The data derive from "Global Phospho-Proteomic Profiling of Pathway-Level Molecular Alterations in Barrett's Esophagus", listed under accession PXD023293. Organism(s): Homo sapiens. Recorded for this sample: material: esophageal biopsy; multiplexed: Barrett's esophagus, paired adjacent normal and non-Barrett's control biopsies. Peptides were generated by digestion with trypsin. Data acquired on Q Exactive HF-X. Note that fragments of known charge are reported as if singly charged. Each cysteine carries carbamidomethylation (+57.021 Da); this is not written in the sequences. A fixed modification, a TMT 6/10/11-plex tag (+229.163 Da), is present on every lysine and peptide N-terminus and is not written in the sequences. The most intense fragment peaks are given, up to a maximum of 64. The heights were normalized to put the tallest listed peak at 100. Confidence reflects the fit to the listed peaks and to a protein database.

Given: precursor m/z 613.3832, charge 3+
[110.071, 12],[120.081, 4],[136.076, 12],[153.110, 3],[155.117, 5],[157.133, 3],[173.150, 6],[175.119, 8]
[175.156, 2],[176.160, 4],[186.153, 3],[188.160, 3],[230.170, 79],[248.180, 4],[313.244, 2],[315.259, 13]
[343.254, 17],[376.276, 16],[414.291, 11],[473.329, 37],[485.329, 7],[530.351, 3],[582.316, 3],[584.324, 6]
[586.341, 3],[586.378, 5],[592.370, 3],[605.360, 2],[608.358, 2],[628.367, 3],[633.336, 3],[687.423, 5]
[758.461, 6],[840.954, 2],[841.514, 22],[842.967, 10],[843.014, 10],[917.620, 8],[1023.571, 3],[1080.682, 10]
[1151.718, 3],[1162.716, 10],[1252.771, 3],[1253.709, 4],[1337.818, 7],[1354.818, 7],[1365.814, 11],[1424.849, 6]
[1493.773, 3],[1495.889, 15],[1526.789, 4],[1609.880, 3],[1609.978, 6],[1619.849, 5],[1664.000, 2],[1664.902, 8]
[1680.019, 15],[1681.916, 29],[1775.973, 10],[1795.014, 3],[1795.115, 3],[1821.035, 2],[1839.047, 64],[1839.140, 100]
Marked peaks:
376.276  y1 +K
473.329  y2 +P
917.620  y4 +SK
1080.682  y5 +Y
1151.718  y6 +A
1252.771  y7 +T
1424.849  y9 +AT
1495.889  y10 +A
343.254  b1 +I
414.291  b2 +A
485.329  b3 +A
586.378  b4 +T
687.423  b5 +T
758.461  b6 +A
1365.814  b9 +YSK
315.259  a1
1337.818  a9
608.358  internal YSK
136.076  Imm-Y
230.170  whole tag
Possible identities: {"IAATTAYSKPK": 0.99}
PTMs: only the fixed ones
Molecular formula: C76[13C]12H147N16[15N]3O22
Monoisotopic mass: 1837.1282 Da
Error: -0.2 ppm
Protein: Mitogen-activated protein kinase kinase kinase 7 (MAP3K7, O43318)
Species: Homo sapiens
Observed mass: 1837.128 Da
Order not fixed by the main ion series: S8-K9